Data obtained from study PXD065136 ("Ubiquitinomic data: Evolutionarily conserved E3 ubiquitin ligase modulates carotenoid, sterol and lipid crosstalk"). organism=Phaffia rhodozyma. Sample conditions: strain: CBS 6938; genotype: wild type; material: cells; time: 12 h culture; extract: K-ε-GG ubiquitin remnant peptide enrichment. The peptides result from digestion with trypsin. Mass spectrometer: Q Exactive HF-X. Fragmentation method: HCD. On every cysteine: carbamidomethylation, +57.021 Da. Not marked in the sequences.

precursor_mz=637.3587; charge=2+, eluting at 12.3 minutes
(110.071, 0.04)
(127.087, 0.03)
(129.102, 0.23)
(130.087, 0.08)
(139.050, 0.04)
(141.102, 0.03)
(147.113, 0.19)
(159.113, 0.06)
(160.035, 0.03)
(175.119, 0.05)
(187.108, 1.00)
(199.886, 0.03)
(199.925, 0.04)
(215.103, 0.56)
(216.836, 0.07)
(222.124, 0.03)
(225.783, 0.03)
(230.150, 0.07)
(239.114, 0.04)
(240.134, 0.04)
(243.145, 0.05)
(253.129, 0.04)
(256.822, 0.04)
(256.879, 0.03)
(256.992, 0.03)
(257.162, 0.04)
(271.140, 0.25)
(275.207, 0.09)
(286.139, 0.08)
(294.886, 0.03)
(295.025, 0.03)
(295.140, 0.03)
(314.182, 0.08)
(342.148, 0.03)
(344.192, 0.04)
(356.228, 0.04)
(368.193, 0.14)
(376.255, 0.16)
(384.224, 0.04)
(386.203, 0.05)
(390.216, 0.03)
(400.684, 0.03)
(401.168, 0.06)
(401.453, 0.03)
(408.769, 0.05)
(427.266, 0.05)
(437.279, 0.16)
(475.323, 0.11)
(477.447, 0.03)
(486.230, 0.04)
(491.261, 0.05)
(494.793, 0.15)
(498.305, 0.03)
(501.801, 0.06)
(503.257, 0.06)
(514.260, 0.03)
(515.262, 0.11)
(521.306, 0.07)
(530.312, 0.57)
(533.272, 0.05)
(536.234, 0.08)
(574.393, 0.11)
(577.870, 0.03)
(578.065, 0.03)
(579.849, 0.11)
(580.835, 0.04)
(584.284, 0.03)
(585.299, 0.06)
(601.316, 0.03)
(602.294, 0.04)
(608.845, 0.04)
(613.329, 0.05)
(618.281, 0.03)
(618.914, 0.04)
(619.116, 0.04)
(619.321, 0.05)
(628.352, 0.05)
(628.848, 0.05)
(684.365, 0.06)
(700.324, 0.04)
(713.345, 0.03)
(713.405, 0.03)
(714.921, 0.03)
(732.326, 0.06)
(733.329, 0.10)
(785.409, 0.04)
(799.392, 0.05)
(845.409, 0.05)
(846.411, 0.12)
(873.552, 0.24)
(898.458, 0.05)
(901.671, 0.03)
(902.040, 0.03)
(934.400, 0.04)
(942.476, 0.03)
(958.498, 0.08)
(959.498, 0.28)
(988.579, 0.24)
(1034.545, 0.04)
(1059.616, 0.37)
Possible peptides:
1) DVADGK[+114.0429]VVTKK, probability 99%
PTMs: a diglycine remnant of ubiquitin on K6; Elemental formula: C54H96N16O19; Theoretical neutral mass: 1272.7038 Da; Bond coverage: 10 of 10; Protein: Clathrin assembly protein AP180 and related proteins, contain ENTH domain (A0A0F7SL50); Residues: 308-318; Order not shown by the fragments: none
Peak labels: 187.108 = a2, 530.312 = y9++, 215.103 = b2, 1059.616 = y9, 873.552 = y7, 988.579 = y8, 129.102 = y1-H2O, 147.113 = y1, 376.255 = y3, 437.279 = y7++, 494.793 = y8++, 475.323 = y4, 579.849 = y10++, 574.393 = y5, 275.207 = y2, 130.087 = y1-NH3, 286.139 = b3, 230.150 = int TK, 521.306 = y9-H2O++, 401.168 = b4, 799.392 = b7, 628.848 = p-NH3++, 628.352 = p-H2O++, 408.769 = y6++, 898.458 = b8, 486.230 = int ADGK[+114.0429], 700.324 = b6, 514.260 = int DGK[+114.0429]V, 498.305 = int GK[+114.0429]VV